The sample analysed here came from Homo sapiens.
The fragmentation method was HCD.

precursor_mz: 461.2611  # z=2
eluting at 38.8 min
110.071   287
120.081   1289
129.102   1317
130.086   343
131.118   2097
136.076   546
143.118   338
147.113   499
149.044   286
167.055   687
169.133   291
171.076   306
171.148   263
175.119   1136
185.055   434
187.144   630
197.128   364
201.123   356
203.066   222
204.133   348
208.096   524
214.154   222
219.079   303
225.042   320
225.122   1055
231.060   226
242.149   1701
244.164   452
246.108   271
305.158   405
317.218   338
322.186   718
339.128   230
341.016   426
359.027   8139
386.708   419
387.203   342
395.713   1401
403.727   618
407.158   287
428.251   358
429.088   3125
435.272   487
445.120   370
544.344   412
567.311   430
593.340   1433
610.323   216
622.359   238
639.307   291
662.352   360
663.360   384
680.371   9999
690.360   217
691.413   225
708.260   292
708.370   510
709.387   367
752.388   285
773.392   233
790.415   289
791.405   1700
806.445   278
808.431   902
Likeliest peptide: LQSGTLFR
Chance of being right: 99%
Other contenders: none close
Monoisotopic mass: 920.5080 Da; Cleavages seen: 6 of 7; Species: Homo sapiens; Measured neutral mass: 920.508 Da; Order not shown by the fragments: G4-T5
Annotated peaks: 120.081 is F immonium, 175.119 is y1, 214.154 is a2, 225.122 is b2-NH3, 242.149 is b2, 246.108 is internal SGT, 305.158 is y2-NH3, 322.186 is y2, 395.713 is y7-H2O²⁺, 435.272 is y3, 593.340 is y5, 680.371 is y6, 790.415 is y7-H2O, 791.405 is y7-NH3, 808.431 is y7